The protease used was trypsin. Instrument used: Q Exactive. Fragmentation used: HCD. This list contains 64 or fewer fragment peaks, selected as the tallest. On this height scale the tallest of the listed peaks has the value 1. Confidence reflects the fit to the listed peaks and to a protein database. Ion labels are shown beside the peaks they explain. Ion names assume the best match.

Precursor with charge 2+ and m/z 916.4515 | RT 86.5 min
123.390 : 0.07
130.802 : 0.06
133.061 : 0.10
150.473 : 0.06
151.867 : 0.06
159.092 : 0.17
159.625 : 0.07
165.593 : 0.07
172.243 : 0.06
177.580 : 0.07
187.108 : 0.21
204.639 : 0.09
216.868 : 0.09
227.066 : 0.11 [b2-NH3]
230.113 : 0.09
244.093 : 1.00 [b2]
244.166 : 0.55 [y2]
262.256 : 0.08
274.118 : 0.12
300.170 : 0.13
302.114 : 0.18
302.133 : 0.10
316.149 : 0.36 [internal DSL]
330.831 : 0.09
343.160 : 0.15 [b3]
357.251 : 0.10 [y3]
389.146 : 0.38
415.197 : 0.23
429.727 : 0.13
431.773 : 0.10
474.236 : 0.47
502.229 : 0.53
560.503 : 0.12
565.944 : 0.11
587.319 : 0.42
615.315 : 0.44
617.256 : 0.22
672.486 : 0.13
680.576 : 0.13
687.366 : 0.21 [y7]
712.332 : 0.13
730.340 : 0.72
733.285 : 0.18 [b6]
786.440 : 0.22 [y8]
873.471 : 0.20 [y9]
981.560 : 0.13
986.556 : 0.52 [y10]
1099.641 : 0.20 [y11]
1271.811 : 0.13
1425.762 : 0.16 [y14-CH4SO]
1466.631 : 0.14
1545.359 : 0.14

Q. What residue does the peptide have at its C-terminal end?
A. The residue is lysine (K).

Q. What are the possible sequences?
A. DQVENM[+15.9949]ILSVAGDSLPK [90%]

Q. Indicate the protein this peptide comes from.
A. ATP synthase subunit delta (atpH, A0A2K8UG71), residues 57 to 73.

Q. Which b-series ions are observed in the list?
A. b2, b3 and b6.

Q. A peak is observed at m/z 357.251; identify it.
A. The peak at m/z 357.251 belongs to y3, i.e. the last 3 residues (LPK), charge 1+.